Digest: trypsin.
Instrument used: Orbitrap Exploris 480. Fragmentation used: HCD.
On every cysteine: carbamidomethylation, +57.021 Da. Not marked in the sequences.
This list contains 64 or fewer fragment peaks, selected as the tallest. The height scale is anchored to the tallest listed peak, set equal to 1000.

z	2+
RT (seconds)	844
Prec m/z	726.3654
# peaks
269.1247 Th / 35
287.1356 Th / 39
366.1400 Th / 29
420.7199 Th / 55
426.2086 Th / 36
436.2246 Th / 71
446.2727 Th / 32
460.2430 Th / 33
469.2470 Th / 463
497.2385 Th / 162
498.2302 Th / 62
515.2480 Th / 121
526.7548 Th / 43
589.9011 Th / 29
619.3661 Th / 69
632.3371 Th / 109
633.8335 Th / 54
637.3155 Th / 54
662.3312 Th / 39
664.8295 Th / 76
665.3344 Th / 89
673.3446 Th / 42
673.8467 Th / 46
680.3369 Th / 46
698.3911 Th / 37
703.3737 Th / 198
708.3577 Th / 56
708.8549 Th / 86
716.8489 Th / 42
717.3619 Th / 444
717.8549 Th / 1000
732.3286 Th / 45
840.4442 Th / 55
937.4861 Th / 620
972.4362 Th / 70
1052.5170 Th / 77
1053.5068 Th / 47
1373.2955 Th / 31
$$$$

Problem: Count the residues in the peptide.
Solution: 14 residues.

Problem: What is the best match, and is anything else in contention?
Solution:
1. QGTLDPHAGEIASR - almost certain

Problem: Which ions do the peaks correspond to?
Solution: 446.2727 (y(4)) | 632.3371 (y(6)) | 703.3737 (y(7)) | 420.7199 (y(8)++) | 937.4861 (y(9)) | 469.2470 (y(9)++) | 1052.5170 (y(10)) | 526.7548 (y(10)++) | 662.3312 (y(13)++) | 287.1356 (b(3)) | 515.2480 (b(5)) | 460.2430 (y(9)-H2O++) | 269.1247 (b(3)-H2O) | 497.2385 (b(5)-H2O) | 732.3286 (b(7)-NH3) | 717.3619 (p-H2O++) | 717.8549 (p-NH3++)

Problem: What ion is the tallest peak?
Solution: m/z 717.8549 is due to p-NH3++, that is, the whole peptide after loss of ammonia.

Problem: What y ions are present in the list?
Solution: y4, y6, y7, y8, y9, y10 and y13.

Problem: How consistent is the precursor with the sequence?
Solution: The mass error is -0.1 ppm, as the calculated m/z is 726.3655.

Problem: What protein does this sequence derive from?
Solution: CBS/transporter associated domain protein (MXAN_4795, Q1D316), residues 183 to 196.